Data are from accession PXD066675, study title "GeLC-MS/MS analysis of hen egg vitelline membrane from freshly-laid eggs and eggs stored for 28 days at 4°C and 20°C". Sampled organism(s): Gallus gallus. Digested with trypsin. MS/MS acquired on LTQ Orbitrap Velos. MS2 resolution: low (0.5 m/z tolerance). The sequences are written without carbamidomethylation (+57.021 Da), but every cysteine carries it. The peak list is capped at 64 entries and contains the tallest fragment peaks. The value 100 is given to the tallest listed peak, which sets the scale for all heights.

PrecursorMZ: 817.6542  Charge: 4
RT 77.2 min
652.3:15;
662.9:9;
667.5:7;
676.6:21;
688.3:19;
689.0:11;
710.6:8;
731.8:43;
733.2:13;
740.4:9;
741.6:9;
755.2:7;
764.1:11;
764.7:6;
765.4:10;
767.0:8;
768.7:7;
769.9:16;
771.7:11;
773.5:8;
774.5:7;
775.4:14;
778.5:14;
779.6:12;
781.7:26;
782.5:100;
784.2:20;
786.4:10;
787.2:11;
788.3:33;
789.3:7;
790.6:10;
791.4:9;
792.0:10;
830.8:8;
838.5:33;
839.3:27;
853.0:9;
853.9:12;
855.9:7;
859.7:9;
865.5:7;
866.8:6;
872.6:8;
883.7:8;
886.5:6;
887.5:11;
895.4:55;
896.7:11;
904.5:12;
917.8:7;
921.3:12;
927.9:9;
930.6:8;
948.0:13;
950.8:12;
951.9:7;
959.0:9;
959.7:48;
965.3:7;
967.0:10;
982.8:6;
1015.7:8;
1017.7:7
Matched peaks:
782.5 → b7
838.5 → y15^2
839.3 → b8
959.0 → y17^2
1015.7 → y18^2
Best match: ADLHVDMGP(ox)DGNLQLLTSACRPTVQAQSTR, 20%; alternatively ADLHVDM(ox)GPDGNLQLLTSACRPTVQAQSTR, 15%; alternatively ADLH(ox)VDMGPDGNLQLLTSACRPTVQAQSTR, 5%
These differ only in where the modification sits.